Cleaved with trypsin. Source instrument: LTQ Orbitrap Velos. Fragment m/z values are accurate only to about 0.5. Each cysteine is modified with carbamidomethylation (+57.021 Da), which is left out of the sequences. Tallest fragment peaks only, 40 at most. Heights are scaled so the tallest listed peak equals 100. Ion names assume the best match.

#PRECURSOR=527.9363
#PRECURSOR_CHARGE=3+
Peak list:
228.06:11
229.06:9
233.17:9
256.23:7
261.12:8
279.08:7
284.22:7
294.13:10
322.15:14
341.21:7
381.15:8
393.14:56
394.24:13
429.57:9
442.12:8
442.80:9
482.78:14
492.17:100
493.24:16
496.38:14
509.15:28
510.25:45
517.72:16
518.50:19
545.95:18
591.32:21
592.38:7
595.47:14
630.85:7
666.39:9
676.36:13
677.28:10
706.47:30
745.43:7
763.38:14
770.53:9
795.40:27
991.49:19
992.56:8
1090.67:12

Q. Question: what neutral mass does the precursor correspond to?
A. Taking the proton mass 1.00728 off the m/z and then multiplying by 3 gives 1580.787 Da.

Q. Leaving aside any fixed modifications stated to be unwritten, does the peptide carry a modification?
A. Yes. Modification list: oxidation on M13.

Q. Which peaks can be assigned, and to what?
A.
- 322.15: y2 +M(ox)R
- 393.14: y3 +A
- 492.17: y4 +V
- 591.32: y5 +V
- 706.47: y6 +D
- 676.36: b6
- 763.38: b7 +S
- 991.49: b9 +LD
- 496.38: b9(2+)
- 1090.67: b10 +V
- 545.95: b10(2+)
- 595.47: b11(2+) +V
- 630.85: b12(2+) +A
- 745.43: b7-18
- 394.24: y3+i
- 493.24: y4+i
- 592.38: y5+i
- 992.56: b9+i

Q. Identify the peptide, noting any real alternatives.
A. KFDADVSLDVVAM(ox)R (99%)